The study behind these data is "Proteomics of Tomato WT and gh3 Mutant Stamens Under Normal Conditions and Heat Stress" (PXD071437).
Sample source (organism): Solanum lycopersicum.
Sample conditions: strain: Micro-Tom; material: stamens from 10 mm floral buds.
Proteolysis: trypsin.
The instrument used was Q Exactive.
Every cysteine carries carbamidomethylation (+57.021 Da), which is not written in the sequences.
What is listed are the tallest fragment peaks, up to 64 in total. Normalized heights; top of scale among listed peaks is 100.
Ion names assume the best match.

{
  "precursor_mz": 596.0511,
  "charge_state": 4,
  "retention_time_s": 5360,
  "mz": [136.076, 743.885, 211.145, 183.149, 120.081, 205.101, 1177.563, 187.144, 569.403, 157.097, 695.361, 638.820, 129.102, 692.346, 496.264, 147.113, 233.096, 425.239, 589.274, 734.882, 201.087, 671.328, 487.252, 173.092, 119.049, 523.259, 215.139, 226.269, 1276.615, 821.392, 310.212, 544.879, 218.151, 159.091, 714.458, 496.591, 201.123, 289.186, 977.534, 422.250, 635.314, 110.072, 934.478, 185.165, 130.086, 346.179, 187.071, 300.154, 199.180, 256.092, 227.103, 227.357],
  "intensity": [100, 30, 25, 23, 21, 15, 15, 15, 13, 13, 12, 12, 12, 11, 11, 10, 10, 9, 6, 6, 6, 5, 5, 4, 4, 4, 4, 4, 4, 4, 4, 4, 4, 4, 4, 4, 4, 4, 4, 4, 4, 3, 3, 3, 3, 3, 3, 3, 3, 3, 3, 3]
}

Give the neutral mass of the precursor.
The calculation (m/z − 1.00728) × 4 returns 2380.175 Da.

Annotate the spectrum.
* 110.072 = H immonium
* 129.102 = y1-H2O
* 130.086 = y1-NH3
* 136.076 = Y immonium
* 147.113 = y1
* 183.149 = internal PL-CO
* 187.071 = internal GE
* 201.123 = y2-NH3
* 205.101 = a2
* 211.145 = internal PL
* 218.151 = y2
* 233.096 = b2
* 289.186 = y3
* 300.154 = internal LGE
* 310.212 = internal PLV
* 346.179 = b3
* 425.239 = internal PLVD
* 496.264 = y13+++
* 523.259 = y9-NH3++
* 589.274 = y10++
* 638.820 = y11++
* 692.346 = y6
* 695.361 = y12++
* 734.882 = y13-H2O++
* 743.885 = y13++
* 821.392 = y7
* 934.478 = y8
* 1177.563 = y10
* 1276.615 = y11

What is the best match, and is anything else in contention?
TMLGESLYPLVDQLEHEHAAK (high)

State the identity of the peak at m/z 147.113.
What appears at m/z 147.113 is y1, namely the last residue (K), charge 1+.

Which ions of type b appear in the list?
b2 and b3.